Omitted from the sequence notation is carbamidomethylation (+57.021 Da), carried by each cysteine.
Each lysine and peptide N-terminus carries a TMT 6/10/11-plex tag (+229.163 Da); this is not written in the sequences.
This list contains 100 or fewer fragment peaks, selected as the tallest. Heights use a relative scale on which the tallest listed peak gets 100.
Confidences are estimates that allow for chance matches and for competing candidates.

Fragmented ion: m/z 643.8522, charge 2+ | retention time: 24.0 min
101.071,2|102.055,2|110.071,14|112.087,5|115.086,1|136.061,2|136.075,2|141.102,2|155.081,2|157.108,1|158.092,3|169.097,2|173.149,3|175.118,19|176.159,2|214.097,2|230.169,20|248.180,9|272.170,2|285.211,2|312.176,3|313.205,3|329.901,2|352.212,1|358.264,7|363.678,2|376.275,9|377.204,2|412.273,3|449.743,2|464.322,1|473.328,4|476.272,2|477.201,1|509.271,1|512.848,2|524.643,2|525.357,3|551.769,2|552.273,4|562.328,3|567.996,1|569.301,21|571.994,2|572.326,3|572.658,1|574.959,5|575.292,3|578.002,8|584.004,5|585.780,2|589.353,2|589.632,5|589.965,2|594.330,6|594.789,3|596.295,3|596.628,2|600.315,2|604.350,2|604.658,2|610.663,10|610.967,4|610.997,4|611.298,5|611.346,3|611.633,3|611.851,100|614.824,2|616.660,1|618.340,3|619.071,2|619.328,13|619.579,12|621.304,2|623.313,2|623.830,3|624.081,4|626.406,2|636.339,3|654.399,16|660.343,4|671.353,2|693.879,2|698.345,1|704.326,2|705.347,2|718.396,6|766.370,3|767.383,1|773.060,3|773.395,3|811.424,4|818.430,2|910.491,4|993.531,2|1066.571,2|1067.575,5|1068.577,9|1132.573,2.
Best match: M(+15.99)VIEPPAER
Est. probability: 0.90
Elemental formula: C53[13C]4H96N13[15N]O17S | Monoisotopic mass: 1285.6903 Da | Precursor mass error: -0.4 ppm | Explained intensity: 45% | Cleavages seen: 5 of 8 | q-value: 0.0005 | Taxon: Danio rerio | Observed mass: 1285.690 Da
Identified fragments: 611.851: prec-CH4SO++, 569.301: y5, 230.169: cleaved tag, 175.118: y1, 654.399: b4-CH4SO, 718.396: b4, 112.087: imm(R-NH3), 552.273: y5-NH3, 811.424: y7, 910.491: y8, 412.273: b2-CH4SO, 525.357: b3-CH4SO, 158.092: y1-NH3, 377.204: b1, 102.055: imm(E), 589.353: b3, 476.272: b2, 157.108: y1-H2O, 698.345: y6

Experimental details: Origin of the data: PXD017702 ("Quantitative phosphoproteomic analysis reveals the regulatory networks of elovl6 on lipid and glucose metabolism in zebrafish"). The sample was prepared from Danio rerio. The study asks how loss of the fatty acid elongase elovl6 rewires lipid and glucose metabolism in zebrafish liver. Livers of wild-type and elovl6 knockout fish (three fish pooled per sample, three samples per genotype) were analysed by transcriptomics, TMT proteomics and TMT phosphoproteomics. These runs are high-pH fractions of one TMT-labelled, phosphopeptide-enriched pool holding both genotypes. Experimental condition: material: liver; extract: IMAC phosphopeptide enrichment; tmt mix: wild type and elovl6 knockout livers. Peptides were generated by digestion with trypsin. Spectra were acquired by HCD fragmentation; the instrument was Q Exactive Plus.